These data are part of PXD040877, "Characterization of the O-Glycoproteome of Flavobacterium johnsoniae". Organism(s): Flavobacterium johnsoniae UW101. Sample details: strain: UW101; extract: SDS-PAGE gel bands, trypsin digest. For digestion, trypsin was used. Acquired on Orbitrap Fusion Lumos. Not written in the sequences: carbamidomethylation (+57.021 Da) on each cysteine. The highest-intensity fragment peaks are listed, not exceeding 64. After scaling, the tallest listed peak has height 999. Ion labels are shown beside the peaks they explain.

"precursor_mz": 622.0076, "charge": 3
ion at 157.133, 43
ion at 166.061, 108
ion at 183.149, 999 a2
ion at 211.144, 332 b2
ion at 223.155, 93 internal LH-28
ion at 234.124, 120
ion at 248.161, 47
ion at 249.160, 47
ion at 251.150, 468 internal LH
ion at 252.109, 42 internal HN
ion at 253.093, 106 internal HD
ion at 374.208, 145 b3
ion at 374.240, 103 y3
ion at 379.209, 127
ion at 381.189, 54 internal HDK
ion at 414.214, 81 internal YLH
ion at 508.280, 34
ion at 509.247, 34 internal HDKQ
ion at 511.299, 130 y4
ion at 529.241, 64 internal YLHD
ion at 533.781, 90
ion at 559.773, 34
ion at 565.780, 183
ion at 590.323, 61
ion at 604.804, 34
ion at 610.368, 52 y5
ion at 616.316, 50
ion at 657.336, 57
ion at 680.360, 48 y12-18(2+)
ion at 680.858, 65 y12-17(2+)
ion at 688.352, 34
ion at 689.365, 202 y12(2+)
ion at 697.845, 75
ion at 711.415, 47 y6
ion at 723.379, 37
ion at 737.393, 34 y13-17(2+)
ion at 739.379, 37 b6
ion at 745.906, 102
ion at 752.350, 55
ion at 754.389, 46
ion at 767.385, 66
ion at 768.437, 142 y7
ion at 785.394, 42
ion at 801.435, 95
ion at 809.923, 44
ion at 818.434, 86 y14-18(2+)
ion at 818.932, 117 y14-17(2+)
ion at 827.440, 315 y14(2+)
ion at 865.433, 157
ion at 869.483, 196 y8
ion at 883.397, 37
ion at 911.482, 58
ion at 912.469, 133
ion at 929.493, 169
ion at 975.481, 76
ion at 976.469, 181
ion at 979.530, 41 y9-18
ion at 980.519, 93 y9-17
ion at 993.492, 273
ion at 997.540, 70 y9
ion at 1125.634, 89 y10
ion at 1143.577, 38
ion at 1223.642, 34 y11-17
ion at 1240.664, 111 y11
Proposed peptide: [Delta:H(2)C(2)]-AIYLHDKQTGTVHNLK
Reliability: 85%
Monoisotopic mass: 1863.0003 Da; Matched intensity: 62%; Cleavages seen: 12 of 15; From protein: T9SS type A sorting domain-containing protein (Fjoh_3108, A5FF99); Order taken from the database: A1-I2, N14-K16